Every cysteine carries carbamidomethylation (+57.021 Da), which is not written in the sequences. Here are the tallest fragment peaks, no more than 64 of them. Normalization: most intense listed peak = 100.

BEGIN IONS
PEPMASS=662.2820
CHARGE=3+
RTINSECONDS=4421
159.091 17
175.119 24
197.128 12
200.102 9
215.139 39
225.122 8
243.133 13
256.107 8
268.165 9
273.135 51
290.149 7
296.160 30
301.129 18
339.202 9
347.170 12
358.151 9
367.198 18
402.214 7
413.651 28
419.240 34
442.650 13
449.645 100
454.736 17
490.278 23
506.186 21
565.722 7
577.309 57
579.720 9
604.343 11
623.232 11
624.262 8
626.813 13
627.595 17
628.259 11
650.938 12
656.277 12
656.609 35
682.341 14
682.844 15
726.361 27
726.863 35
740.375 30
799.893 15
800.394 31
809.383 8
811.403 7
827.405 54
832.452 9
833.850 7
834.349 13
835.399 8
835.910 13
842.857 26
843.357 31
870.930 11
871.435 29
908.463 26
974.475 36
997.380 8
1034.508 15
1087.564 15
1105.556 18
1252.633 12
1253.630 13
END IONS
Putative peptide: NWGMQQDLFSYSAPFR and a calcium ion in place of two protons (+37.947 Da), position not fixed by the fragments
Match probability: 0.90
Protein match: Phycobiliprotein ApcE (apcE, Q55544); Protein's organism: Synechocystis sp.
Fragment assignments:
  159.091 W immonium
  175.119 y_1
  273.135 a_2
  301.129 b_2
  358.151 b_3
  402.214 y_3-NH3
  419.240 y_3
  490.278 y_4
  577.309 y_5
  656.277 precursor-H2O+++
  656.609 precursor-NH3+++
  740.375 y_6
  827.405 y_7
  833.850 y_14-H2O++
  834.349 y_14-NH3++
  842.857 y_14++
  843.357 y_14++ isotope
  974.475 y_8
  1087.564 y_9

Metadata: Organism of origin: Synechocystis sp. PCC 6803 substr. GT-S. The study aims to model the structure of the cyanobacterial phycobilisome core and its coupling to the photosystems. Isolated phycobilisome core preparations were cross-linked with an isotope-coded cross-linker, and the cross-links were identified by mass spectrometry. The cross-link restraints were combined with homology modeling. The digest was prepared with trypsin. Instrument for these spectra: Q Exactive HF.